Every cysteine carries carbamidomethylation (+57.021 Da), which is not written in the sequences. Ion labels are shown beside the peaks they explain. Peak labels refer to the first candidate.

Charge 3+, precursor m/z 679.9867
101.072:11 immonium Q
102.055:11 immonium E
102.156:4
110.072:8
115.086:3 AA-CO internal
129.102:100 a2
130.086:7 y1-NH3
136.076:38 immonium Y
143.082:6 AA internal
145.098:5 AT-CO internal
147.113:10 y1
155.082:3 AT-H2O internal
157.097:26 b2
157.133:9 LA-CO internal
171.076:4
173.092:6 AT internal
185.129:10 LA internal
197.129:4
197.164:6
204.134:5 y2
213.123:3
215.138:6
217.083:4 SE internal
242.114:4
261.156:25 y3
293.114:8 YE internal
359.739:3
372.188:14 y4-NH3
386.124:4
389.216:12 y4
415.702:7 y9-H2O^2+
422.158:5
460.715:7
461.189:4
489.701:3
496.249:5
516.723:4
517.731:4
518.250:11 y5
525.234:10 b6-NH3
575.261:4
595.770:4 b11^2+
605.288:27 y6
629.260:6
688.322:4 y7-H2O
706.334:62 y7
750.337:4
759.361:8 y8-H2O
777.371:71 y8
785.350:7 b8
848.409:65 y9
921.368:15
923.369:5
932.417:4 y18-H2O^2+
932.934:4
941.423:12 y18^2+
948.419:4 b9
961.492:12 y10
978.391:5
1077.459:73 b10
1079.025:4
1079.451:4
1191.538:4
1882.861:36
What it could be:
- GVGDGRDQYELAATSEQGGK 0.99
Chemical formula: C83H132N26O34 | Calculated monoisotopic mass: 2036.9399 Da | Explained intensity: 80% | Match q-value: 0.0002 | Observed mass: 2036.938 Da | Order not fixed by the main ion series: G1-V2, G3-Q8

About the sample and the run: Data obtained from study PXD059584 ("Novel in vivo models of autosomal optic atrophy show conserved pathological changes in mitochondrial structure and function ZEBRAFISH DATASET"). Sample source (organism): Danio rerio. Experimental condition: material: larval heads. The protease used was trypsin. Instrument: Q Exactive. These are deconvoluted peaks, so an ion of higher charge, the precursor included, can appear at its 1+ m/z.